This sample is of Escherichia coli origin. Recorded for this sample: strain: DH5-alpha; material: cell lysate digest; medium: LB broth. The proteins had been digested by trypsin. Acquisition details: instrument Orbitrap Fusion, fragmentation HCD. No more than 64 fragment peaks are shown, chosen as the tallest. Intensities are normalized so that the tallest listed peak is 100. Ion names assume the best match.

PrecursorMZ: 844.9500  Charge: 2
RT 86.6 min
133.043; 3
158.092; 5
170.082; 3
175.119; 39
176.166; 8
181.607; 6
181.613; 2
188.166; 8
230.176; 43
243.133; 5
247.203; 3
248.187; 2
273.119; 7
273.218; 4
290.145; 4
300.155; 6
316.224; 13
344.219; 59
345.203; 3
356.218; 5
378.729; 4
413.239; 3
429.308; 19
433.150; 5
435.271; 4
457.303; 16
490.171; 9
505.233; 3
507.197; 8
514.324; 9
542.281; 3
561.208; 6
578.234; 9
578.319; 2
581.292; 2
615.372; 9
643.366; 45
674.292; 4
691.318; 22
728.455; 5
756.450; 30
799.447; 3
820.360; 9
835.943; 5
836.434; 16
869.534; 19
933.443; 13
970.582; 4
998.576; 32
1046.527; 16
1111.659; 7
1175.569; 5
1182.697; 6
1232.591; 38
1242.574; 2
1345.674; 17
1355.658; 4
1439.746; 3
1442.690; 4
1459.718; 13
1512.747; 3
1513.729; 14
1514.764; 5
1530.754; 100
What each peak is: y1 = 175.119, y2 = 290.145, y4 = 507.197, y5 = 578.234, y6 = 691.318, y7 = 820.360, y8 = 933.443, y9 = 1046.527, y10 = 1175.569, y11 = 1232.591, y12 = 1345.674, b4 = 643.366, b5 = 756.450, b6 = 869.534, b7 = 998.576, b8 = 1111.659, b9 = 1182.697, b12 = 1514.764, y1-17 = 158.092, y2-17 = 273.119, y3-17 = 433.150, y4-17 = 490.171, y5-17 = 561.208, y6-17 = 674.292, a7 = 970.582, parent-18^2+ = 835.943, parent-17^2+ = 836.434, int(EI) = 243.133, int(IGE) = 300.155, int(EIL) = 356.218, int(IGEI) = 413.239, imm. C(cam) = 133.043
Likeliest peptide: (tmt)-NIGEILELAGC(cam)DR (secure)
Monoisotopic mass: 1687.8766 Da
Mass error: +5.2 ppm
Intensity explained: 52%
Bonds covered: 11 of 12
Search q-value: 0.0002
Protein match: Transaldolase B (talB, P0A871)
Location: 229-241